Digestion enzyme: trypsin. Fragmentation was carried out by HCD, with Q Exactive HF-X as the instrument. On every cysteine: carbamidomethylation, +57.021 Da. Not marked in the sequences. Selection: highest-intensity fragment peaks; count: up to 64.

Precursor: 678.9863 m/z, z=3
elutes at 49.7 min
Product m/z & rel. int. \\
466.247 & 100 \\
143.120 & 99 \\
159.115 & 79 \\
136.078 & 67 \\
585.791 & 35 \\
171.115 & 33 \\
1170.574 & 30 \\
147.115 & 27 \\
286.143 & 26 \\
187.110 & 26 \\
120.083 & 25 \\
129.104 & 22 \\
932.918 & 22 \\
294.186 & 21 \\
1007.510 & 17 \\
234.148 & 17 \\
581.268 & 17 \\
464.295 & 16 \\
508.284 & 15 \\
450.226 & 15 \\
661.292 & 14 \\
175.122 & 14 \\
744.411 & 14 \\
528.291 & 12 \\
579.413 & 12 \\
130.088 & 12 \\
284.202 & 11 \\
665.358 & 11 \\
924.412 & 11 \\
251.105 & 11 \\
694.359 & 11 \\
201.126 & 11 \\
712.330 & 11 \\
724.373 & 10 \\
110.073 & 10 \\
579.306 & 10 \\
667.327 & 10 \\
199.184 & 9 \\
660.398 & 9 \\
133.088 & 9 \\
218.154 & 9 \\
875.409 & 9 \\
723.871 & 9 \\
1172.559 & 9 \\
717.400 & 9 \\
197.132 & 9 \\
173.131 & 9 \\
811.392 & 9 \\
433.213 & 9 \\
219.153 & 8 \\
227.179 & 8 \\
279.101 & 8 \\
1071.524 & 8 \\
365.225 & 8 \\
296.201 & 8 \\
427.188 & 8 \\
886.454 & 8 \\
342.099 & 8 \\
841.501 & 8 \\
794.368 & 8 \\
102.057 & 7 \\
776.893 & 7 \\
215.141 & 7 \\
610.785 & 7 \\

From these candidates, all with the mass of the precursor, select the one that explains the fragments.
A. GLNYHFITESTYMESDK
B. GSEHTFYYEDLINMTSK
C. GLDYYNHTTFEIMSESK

The answer is C, GLDYYNHTTFEIMSESK.

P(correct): 99%
Identified fragments: 102.057 is imm. E, 110.073 is imm. H, 120.083 is imm. F, 129.104 is y1-H2O, 130.088 is y1-NH3, 136.078 is imm. Y, 143.120 is a2, 147.115 is y1, 171.115 is b2, 234.148 is y2, 286.143 is b3, 450.226 is y4, 581.268 is y5, 694.359 is y6, 875.409 is y14(2+), 924.412 is y15-NH3(2+), 932.918 is y15(2+), 1071.524 is y9, 1172.559 is y10